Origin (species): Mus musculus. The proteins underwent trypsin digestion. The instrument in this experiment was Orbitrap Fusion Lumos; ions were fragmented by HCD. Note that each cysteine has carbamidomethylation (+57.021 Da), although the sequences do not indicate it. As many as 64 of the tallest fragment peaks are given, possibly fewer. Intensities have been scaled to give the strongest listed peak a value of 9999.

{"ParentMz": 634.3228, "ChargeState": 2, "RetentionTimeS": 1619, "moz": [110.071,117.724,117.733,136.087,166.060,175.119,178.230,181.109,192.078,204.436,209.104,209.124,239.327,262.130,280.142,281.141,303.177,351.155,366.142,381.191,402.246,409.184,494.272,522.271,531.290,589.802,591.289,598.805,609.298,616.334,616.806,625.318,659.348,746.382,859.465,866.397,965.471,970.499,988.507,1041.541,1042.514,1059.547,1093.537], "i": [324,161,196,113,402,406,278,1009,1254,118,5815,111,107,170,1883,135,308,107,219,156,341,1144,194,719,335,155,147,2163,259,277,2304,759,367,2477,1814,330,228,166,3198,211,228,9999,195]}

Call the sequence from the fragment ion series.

The precursor ion (m/z 634.3228, charge 2+) has a neutral mass of 1266.631 Da.

y-ion ladder, read starting at the C-terminus, from H2O plus a proton (19.018):
y1 175.119: +156.101 = R
y2 303.177: +128.058 = Q
y3 402.246: +99.069 = V
y4 531.290: +129.044 = E
y5 659.348: +128.058 = Q
y6 746.382: +87.034 = S
y7 859.465: +113.083 = L/I
y8 988.507: +129.042 = E
y9 1059.547: +71.040 = A
Last y ion to whole peptide (MH+): 208.09 = a mass that would fit A + H

b-ion series, N-terminus onward, starting at 1.007 (a proton):
b2 209.104: +208.097 = a mass that would fit A + H
b3 280.142: +71.038 = A
b4 409.184: +129.042 = E
b5 522.271: +113.087 = L/I
b6 609.298: +87.027 = S
b8 866.397: +257.099 = a mass that would fit A + W, or C(+57.02) + P, or E + Q
b9 965.471: +99.074 = V
b10 1093.537: +128.066 = Q
Delta mass, final b ion to full peptide (MH+ minus water): 156.09 = R

Putting the steps together: <gap 208.097>AELSQEVQR. This is not a full sequence. Mass does not tell L from I, so L stands for either.

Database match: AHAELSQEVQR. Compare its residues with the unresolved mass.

208.097: AH, 208.096 by calculation
Total: 1266.632 Da calculated, 1266.631 Da from the precursor.

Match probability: 0.99
Peak identities: 110.071 = imm H, 175.119 = y(1), 181.109 = a(2), 209.104 = b(2), 262.130 = b(3)-H2O, 280.142 = b(3), 303.177 = y(2), 381.191 = a(4), 402.246 = y(3), 409.184 = b(4), 494.272 = a(5), 522.271 = b(5), 531.290 = y(4), 589.802 = y(10)-H2O^2+, 591.289 = b(6)-H2O, 598.805 = y(10)^2+, 609.298 = b(6), 625.318 = parent-H2O^2+, 659.348 = y(5), 746.382 = y(6), 859.465 = y(7), 866.397 = b(8), 965.471 = b(9), 970.499 = y(8)-H2O, 988.507 = y(8), 1041.541 = y(9)-H2O, 1042.514 = y(9)-NH3, 1059.547 = y(9), 1093.537 = b(10)